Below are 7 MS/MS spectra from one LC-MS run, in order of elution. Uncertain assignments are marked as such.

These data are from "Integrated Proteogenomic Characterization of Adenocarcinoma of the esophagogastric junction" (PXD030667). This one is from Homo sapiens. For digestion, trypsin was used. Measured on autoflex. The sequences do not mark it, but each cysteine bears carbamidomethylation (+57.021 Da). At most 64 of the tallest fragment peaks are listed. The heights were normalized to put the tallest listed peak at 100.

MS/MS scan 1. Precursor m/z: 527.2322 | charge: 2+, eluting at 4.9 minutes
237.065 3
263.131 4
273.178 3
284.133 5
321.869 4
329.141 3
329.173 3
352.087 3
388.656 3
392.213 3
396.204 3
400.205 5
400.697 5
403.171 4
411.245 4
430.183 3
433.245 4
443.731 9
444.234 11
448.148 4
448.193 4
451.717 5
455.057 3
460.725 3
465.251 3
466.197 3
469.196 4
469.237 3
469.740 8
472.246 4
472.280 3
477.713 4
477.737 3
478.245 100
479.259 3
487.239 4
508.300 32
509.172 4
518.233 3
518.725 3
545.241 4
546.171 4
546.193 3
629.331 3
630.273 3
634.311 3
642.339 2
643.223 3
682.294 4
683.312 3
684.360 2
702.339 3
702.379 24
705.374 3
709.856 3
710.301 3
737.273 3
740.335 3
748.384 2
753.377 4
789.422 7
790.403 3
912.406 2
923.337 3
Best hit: S(ph)PSGHPHVR
Estimated confidence: 99%
Theoretical neutral mass: 1052.4553 Da | Precursor error: -5.2 ppm | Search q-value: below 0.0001 | Measured neutral mass: 1052.450 Da
Fragment ions:
237.065 3 a2
263.131 4 n/a
273.178 3 n/a
284.133 5 n/a
321.869 4 n/a
329.141 3 n/a
329.173 3 n/a
352.087 3 b3
388.656 3 n/a
392.213 3 n/a
396.204 3 n/a
400.205 5 n/a
400.697 5 n/a
403.171 4 n/a
411.245 4 y3
430.183 3 n/a
433.245 4 n/a
443.731 9 y8²⁺
444.234 11 n/a
448.148 4 n/a
448.193 4 b5-H3PO4
451.717 5 n/a
455.057 3 n/a
460.725 3 n/a
465.251 3 n/a
466.197 3 n/a
469.196 4 n/a
469.237 3 n/a
469.740 8 n/a
472.246 4 n/a
472.280 3 n/a
477.713 4 n/a
477.737 3 n/a
478.245 100 precursor-H3PO4²⁺
479.259 3 n/a
487.239 4 n/a
508.300 32 y4
509.172 4 n/a
518.233 3 precursor-H2O²⁺
518.725 3 precursor-NH3²⁺
545.241 4 b6-H3PO4
546.171 4 b5
546.193 3 n/a
629.331 3 n/a
630.273 3 n/a
634.311 3 n/a
642.339 2 n/a
643.223 3 b6
682.294 4 b7-H3PO4
683.312 3 n/a
684.360 2 n/a
702.339 3 n/a
702.379 24 y6
705.374 3 n/a
709.856 3 n/a
710.301 3 n/a
737.273 3 n/a
740.335 3 n/a
748.384 2 n/a
753.377 4 n/a
789.422 7 y7
790.403 3 n/a
912.406 2 n/a
923.337 3 n/a

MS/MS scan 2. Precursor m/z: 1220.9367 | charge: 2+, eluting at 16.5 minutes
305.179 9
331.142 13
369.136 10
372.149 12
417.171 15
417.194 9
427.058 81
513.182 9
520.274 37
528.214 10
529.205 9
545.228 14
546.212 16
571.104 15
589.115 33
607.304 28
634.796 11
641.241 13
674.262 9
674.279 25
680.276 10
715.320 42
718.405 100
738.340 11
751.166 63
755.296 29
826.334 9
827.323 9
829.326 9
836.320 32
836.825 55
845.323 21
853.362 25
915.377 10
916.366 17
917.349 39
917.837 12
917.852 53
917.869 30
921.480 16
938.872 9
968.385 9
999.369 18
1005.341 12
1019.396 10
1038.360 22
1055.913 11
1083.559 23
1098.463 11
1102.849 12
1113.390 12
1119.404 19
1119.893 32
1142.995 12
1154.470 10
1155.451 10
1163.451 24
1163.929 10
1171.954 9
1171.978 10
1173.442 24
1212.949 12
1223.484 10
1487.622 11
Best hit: SQNSQESTADES(ph)EDDMSSQASK
Estimated confidence: 80%
Other possibilities: SQNSQES(ph)TADESEDDMSSQASK 5%
Measured neutral mass: 2439.859 Da
Fragment ions (top candidate):
305.179 9 y3
331.142 13 n/a
369.136 10 n/a
372.149 12 n/a
417.171 15 b4
417.194 9 n/a
427.058 81 n/a
513.182 9 n/a
520.274 37 y5
528.214 10 b5-NH3
529.205 9 n/a
545.228 14 b5
546.212 16 n/a
571.104 15 n/a
589.115 33 n/a
607.304 28 y6
634.796 11 n/a
641.241 13 n/a
674.262 9 n/a
674.279 25 b6
680.276 10 n/a
715.320 42 n/a
718.405 100 n/a
738.340 11 y7
751.166 63 n/a
755.296 29 n/a
826.334 9 n/a
827.323 9 n/a
829.326 9 n/a
836.320 32 n/a
836.825 55 n/a
845.323 21 b8-NH3
853.362 25 y8
915.377 10 b9-H2O
916.366 17 b9-NH3
917.349 39 n/a
917.837 12 n/a
917.852 53 n/a
917.869 30 n/a
921.480 16 n/a
938.872 9 n/a
968.385 9 y9
999.369 18 n/a
1005.341 12 n/a
1019.396 10 n/a
1038.360 22 n/a
1055.913 11 n/a
1083.559 23 n/a
1098.463 11 n/a
1102.849 12 n/a
1113.390 12 y20²⁺
1119.404 19 n/a
1119.893 32 n/a
1142.995 12 n/a
1154.470 10 n/a
1155.451 10 n/a
1163.451 24 n/a
1163.929 10 n/a
1171.954 9 precursor-H3PO4²⁺
1171.978 10 n/a
1173.442 24 n/a
1212.949 12 n/a
1223.484 10 n/a
1487.622 11 n/a

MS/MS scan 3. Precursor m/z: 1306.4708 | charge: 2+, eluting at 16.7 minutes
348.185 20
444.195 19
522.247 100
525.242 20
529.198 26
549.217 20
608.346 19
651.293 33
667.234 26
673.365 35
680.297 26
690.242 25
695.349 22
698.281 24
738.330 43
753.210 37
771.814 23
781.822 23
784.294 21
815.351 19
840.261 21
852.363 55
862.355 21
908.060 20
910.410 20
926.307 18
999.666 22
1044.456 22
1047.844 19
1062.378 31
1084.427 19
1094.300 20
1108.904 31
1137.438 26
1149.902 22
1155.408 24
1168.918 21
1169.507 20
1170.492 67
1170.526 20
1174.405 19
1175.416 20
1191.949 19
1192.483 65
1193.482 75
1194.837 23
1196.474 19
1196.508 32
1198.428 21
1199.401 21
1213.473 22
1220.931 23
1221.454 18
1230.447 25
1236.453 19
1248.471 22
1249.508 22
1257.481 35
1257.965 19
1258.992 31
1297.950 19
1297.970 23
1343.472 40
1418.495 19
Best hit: GGGAGGNSDSDNLDS(ph)TDCNSESSSGGK
Estimated confidence: 30%
Other possibilities: GGGAGGNSDSDNLDST(ph)DCNSESSSGGK 15%; GGGAGGNS(ph)DSDNLDSTDCNSESSSGGK 5%; GGGAGGNSDS(ph)DNLDSTDCNSESSSGGK 5%
Measured neutral mass: 2610.927 Da
Fragment ions (top candidate):
348.185 20 y4
444.195 19 n/a
522.247 100 y6
525.242 20 n/a
529.198 26 n/a
549.217 20 n/a
608.346 19 n/a
651.293 33 y7
667.234 26 n/a
673.365 35 n/a
680.297 26 n/a
690.242 25 n/a
695.349 22 n/a
698.281 24 n/a
738.330 43 y8
753.210 37 n/a
771.814 23 n/a
781.822 23 n/a
784.294 21 n/a
815.351 19 n/a
840.261 21 n/a
852.363 55 y9
862.355 21 n/a
908.060 20 n/a
910.410 20 n/a
926.307 18 n/a
999.666 22 n/a
1044.456 22 n/a
1047.844 19 n/a
1062.378 31 y20-H2O²⁺
1084.427 19 b13-H2O
1094.300 20 n/a
1108.904 31 n/a
1137.438 26 n/a
1149.902 22 n/a
1155.408 24 n/a
1168.918 21 n/a
1169.507 20 n/a
1170.492 67 n/a
1170.526 20 n/a
1174.405 19 n/a
1175.416 20 n/a
1191.949 19 n/a
1192.483 65 n/a
1193.482 75 n/a
1194.837 23 n/a
1196.474 19 n/a
1196.508 32 n/a
1198.428 21 n/a
1199.401 21 n/a
1213.473 22 n/a
1220.931 23 y24²⁺
1221.454 18 n/a
1230.447 25 n/a
1236.453 19 n/a
1248.471 22 n/a
1249.508 22 n/a
1257.481 35 precursor-H3PO4²⁺
1257.965 19 n/a
1258.992 31 n/a
1297.950 19 precursor-NH3²⁺
1297.970 23 n/a
1343.472 40 n/a
1418.495 19 n/a

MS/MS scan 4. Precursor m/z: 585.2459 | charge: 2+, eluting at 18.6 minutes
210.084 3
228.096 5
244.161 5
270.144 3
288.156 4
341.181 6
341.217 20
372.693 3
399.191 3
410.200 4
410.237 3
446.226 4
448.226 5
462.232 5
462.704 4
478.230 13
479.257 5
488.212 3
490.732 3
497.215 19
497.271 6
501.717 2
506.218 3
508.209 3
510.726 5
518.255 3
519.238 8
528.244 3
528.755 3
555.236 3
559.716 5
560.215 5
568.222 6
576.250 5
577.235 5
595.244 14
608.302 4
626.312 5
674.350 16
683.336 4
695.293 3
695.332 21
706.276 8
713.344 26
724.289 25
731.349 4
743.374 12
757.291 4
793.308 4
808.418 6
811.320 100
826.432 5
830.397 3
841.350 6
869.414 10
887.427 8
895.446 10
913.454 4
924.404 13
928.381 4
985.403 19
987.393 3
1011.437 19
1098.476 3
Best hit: ASSLSESS(ph)PPK
Estimated confidence: 85%
Theoretical neutral mass: 1168.5013 Da | Precursor error: -20.5 ppm | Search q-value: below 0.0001 | Measured neutral mass: 1168.477 Da
Fragment ions:
210.084 3 n/a
228.096 5 b3-H2O
244.161 5 y2
270.144 3 SSL-H2O internal
288.156 4 SSL internal
341.181 6 b4-H2O
341.217 20 y3
372.693 3 n/a
399.191 3 n/a
410.200 4 n/a
410.237 3 y4-H3PO4
446.226 4 b5
448.226 5 n/a
462.232 5 n/a
462.704 4 y8²⁺
478.230 13 n/a
479.257 5 n/a
488.212 3 n/a
490.732 3 n/a
497.215 19 y9-H2O²⁺
497.271 6 y5-H3PO4
501.717 2 n/a
506.218 3 y9²⁺
508.209 3 y4
510.726 5 n/a
518.255 3 n/a
519.238 8 n/a
528.244 3 n/a
528.755 3 n/a
555.236 3 n/a
559.716 5 n/a
560.215 5 n/a
568.222 6 n/a
576.250 5 precursor-H2O²⁺
577.235 5 y5-H2O
595.244 14 y5
608.302 4 n/a
626.312 5 y6-H3PO4
674.350 16 n/a
683.336 4 n/a
695.293 3 n/a
695.332 21 n/a
706.276 8 y6-H2O
713.344 26 y7-H3PO4
724.289 25 y6
731.349 4 n/a
743.374 12 n/a
757.291 4 n/a
793.308 4 y7-H2O
808.418 6 n/a
811.320 100 y7
826.432 5 y8-H3PO4
830.397 3 n/a
841.350 6 n/a
869.414 10 n/a
887.427 8 n/a
895.446 10 n/a
913.454 4 y9-H3PO4
924.404 13 y8
928.381 4 n/a
985.403 19 n/a
987.393 3 n/a
1011.437 19 y9
1098.476 3 y10

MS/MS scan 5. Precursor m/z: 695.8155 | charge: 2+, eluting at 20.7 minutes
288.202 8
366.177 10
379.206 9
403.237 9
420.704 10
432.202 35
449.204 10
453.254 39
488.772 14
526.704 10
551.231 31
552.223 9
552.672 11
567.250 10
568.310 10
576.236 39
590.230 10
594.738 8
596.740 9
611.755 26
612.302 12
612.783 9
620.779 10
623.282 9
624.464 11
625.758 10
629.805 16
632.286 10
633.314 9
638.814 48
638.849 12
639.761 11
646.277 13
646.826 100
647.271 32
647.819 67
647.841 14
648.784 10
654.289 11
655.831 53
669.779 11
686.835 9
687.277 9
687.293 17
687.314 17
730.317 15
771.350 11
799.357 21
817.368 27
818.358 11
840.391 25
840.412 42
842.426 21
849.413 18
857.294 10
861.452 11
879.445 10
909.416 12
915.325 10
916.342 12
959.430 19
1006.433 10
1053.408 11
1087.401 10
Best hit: GAVRS(ph)PPVDCPR
Estimated confidence: 90%
Theoretical neutral mass: 1389.6224 Da | Precursor error: -4.3 ppm | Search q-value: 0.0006 | Measured neutral mass: 1389.616 Da
Fragment ions:
288.202 8 n/a
366.177 10 n/a
379.206 9 n/a
403.237 9 n/a
420.704 10 y7²⁺
432.202 35 y3
449.204 10 n/a
453.254 39 b5-H3PO4
488.772 14 n/a
526.704 10 n/a
551.231 31 b5
552.223 9 n/a
552.672 11 n/a
567.250 10 n/a
568.310 10 n/a
576.236 39 n/a
590.230 10 n/a
594.738 8 n/a
596.740 9 n/a
611.755 26 n/a
612.302 12 n/a
612.783 9 n/a
620.779 10 n/a
623.282 9 n/a
624.464 11 n/a
625.758 10 n/a
629.805 16 n/a
632.286 10 n/a
633.314 9 n/a
638.814 48 n/a
638.849 12 n/a
639.761 11 n/a
646.277 13 n/a
646.826 100 precursor-H3PO4²⁺
647.271 32 n/a
647.819 67 n/a
647.841 14 n/a
648.784 10 n/a
654.289 11 n/a
655.831 53 n/a
669.779 11 n/a
686.835 9 n/a
687.277 9 n/a
687.293 17 n/a
687.314 17 n/a
730.317 15 n/a
771.350 11 n/a
799.357 21 n/a
817.368 27 n/a
818.358 11 n/a
840.391 25 n/a
840.412 42 n/a
842.426 21 n/a
849.413 18 n/a
857.294 10 n/a
861.452 11 b9-H3PO4
879.445 10 n/a
909.416 12 y8-H3PO4
915.325 10 n/a
916.342 12 n/a
959.430 19 b9
1006.433 10 n/a
1053.408 11 n/a
1087.401 10 n/a

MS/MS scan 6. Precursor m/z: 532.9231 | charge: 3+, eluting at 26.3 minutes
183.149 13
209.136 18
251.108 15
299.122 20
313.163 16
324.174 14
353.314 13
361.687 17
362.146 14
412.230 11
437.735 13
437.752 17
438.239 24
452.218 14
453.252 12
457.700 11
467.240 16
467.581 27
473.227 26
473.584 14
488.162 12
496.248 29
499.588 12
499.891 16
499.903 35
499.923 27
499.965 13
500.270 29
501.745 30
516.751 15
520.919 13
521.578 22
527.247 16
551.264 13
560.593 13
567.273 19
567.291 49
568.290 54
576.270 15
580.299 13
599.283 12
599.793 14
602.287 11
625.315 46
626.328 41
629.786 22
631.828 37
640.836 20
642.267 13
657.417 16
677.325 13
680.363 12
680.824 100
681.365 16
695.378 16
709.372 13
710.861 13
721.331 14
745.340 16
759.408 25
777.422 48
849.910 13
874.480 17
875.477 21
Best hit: VHYRS(ph)PPLATGYR
Estimated confidence: 99%
Theoretical neutral mass: 1595.7610 Da | Precursor error: -8.4 ppm | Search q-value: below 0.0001 | Measured neutral mass: 1595.747 Da
Fragment ions:
183.149 13 n/a
209.136 18 a2
251.108 15 n/a
299.122 20 n/a
313.163 16 b5-H3PO4²⁺
324.174 14 n/a
353.314 13 n/a
361.687 17 b6-H3PO4²⁺
362.146 14 b5²⁺
412.230 11 n/a
437.735 13 y8²⁺
437.752 17 n/a
438.239 24 n/a
452.218 14 n/a
453.252 12 n/a
457.700 11 n/a
467.240 16 n/a
467.581 27 n/a
473.227 26 n/a
473.584 14 n/a
488.162 12 n/a
496.248 29 y4
499.588 12 n/a
499.891 16 n/a
499.903 35 y12³⁺
499.923 27 n/a
499.965 13 n/a
500.270 29 precursor-H3PO4³⁺
501.745 30 n/a
516.751 15 n/a
520.919 13 n/a
521.578 22 n/a
527.247 16 precursor-NH3³⁺
551.264 13 b9²⁺
560.593 13 n/a
567.273 19 n/a
567.291 49 y5
568.290 54 n/a
576.270 15 n/a
580.299 13 n/a
599.283 12 y10²⁺
599.793 14 n/a
602.287 11 n/a
625.315 46 b5-H3PO4
626.328 41 n/a
629.786 22 n/a
631.828 37 y11-H3PO4²⁺
640.836 20 n/a
642.267 13 n/a
657.417 16 n/a
677.325 13 n/a
680.363 12 y6
680.824 100 y11²⁺
681.365 16 n/a
695.378 16 n/a
709.372 13 n/a
710.861 13 n/a
721.331 14 n/a
745.340 16 n/a
759.408 25 y7-H2O
777.422 48 y7
849.910 13 n/a
874.480 17 y8
875.477 21 n/a

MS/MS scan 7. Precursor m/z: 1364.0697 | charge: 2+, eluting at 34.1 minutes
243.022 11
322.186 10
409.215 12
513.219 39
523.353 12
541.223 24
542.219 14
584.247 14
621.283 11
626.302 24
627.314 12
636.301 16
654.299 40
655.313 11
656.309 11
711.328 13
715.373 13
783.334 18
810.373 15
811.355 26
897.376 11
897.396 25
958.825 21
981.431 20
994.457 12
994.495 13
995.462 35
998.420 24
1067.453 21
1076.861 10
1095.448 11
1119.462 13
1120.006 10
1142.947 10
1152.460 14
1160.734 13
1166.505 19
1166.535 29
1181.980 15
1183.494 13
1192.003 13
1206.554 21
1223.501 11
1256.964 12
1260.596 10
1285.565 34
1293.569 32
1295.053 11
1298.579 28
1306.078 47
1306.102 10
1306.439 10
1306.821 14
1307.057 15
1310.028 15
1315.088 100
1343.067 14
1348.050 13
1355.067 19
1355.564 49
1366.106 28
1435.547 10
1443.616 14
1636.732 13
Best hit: SVCGHLENTS(ph)VGNSPNPSSAENSFR
Estimated confidence: 50%
Other possibilities: SVCGHLENTSVGNS(ph)PNPSSAENSFR 45%
Measured neutral mass: 2726.125 Da
Fragment ions (top candidate):
243.022 11 n/a
322.186 10 y2
409.215 12 y3
513.219 39 a5
523.353 12 n/a
541.223 24 b5
542.219 14 n/a
584.247 14 n/a
621.283 11 n/a
626.302 24 a6
627.314 12 n/a
636.301 16 b6-H2O
654.299 40 b6
655.313 11 n/a
656.309 11 n/a
711.328 13 n/a
715.373 13 n/a
783.334 18 b7
810.373 15 y7
811.355 26 n/a
897.376 11 n/a
897.396 25 b8
958.825 21 n/a
981.431 20 n/a
994.457 12 y9
994.495 13 n/a
995.462 35 n/a
998.420 24 b9
1067.453 21 b10-H3PO4
1076.861 10 n/a
1095.448 11 n/a
1119.462 13 n/a
1120.006 10 n/a
1142.947 10 n/a
1152.460 14 n/a
1160.734 13 n/a
1166.505 19 n/a
1166.535 29 b11-H3PO4
1181.980 15 y22-H2O²⁺
1183.494 13 n/a
1192.003 13 n/a
1206.554 21 n/a
1223.501 11 n/a
1256.964 12 n/a
1260.596 10 n/a
1285.565 34 n/a
1293.569 32 n/a
1295.053 11 n/a
1298.579 28 n/a
1306.078 47 n/a
1306.102 10 n/a
1306.439 10 n/a
1306.821 14 n/a
1307.057 15 n/a
1310.028 15 n/a
1315.088 100 precursor-H3PO4²⁺
1343.067 14 n/a
1348.050 13 n/a
1355.067 19 precursor-H2O²⁺
1355.564 49 precursor-NH3²⁺
1366.106 28 n/a
1435.547 10 b13
1443.616 14 n/a
1636.732 13 n/a